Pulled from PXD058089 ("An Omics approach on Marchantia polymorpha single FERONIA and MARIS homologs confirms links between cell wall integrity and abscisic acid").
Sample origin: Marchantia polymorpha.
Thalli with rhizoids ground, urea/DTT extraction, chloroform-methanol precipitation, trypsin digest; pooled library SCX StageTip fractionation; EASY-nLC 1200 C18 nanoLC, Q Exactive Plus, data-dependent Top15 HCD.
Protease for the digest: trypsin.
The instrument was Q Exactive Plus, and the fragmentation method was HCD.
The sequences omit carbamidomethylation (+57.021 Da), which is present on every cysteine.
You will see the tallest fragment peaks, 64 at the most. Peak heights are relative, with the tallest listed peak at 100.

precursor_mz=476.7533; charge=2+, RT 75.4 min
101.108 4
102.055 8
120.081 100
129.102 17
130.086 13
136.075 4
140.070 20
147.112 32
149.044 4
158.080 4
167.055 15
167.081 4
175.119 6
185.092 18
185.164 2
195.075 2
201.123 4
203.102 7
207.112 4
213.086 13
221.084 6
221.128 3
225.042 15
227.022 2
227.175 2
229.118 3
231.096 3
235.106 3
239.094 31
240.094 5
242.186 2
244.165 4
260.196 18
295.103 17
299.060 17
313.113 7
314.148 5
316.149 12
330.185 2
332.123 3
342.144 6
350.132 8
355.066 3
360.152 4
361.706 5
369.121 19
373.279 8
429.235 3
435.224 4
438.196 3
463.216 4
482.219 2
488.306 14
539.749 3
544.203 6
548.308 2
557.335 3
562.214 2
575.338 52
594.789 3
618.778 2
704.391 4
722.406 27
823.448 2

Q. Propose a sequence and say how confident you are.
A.
1) ETFSDLLK | very high

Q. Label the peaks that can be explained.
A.
120.081	immonium F
575.338	y(5)+
147.112	y(1)+
722.406	y(6)+
260.196	y(2)+
129.102	y(1)-H2O+
488.306	y(4)+
130.086	y(1)-NH3+
213.086	b(2)-H2O+
316.149	int. SDL
350.132	int. FSD
373.279	y(3)+
102.055	a(1)+
203.102	a(2)+
361.706	y(6)++
360.152	b(3)-H2O+
704.391	y(6)-H2O+
201.123	int. DL-CO
463.216	int. FSDL
101.108	immonium K
207.112	int. FS-CO
231.096	b(2)+
429.235	int. SDLL
235.106	int. FS
332.123	int. FSD-H2O
229.118	int. DL
242.186	y(2)-H2O+
823.448	y(7)+
562.214	b(5)-H2O+
227.175	int. LL

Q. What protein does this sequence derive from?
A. Translation factor GUF1 homolog, mitochondrial (AXG93_2334s1120, A0A176W4D2), residues 1228 to 1235 (other genes whose proteins hold it: 1).